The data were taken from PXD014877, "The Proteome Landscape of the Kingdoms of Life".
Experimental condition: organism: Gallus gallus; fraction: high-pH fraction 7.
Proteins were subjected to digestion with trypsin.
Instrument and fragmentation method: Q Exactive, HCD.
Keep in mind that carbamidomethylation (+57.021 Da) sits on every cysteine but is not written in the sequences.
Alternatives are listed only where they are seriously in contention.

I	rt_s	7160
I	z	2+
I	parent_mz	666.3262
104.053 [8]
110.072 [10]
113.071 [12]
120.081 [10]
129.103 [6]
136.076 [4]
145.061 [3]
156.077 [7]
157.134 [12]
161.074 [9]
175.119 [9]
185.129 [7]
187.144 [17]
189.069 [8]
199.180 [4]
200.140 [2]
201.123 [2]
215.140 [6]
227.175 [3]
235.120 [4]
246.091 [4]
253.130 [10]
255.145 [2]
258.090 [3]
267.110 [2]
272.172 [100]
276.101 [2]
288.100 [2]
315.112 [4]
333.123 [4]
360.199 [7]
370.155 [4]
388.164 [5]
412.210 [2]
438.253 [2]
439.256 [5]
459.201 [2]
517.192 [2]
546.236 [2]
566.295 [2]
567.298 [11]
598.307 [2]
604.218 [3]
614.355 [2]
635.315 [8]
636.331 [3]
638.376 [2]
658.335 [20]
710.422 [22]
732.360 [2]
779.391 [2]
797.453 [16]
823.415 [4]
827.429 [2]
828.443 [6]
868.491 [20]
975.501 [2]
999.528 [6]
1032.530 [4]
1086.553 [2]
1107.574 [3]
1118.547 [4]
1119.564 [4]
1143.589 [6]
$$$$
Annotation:
- 104.05: imm(M)
- 145.06: int. GS
- 161.07: a2+
- 175.12: y1+
- 189.07: b2+
- 199.18: int. LL-CO
- 227.18: int. LL
- 246.09: b3+
- 255.15: y2-NH3+
- 258.09: int. MGS-H2O
- 272.17: y2+
- 276.10: int. MGS
- 315.11: b4-H2O+
- 333.12: b4+
- 439.26: int. PLLD
- 517.19: b6-H2O+
- 604.22: b7-H2O+
- 710.42: y6+
- 797.45: y7+
- 868.49: y8+
- 999.53: y9+
- 1143.59: y11+
ID: GMGSMASPLLDPR
Probability: 0.99
PTMs: none; Molecular formula: C55H94N16O18S2; Calculated mass: 1330.6373 Da; Precursor error: +0.4 ppm; Bond coverage: 8 of 12; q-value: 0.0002; Stretches of unproven order: G1-M2, P8-D11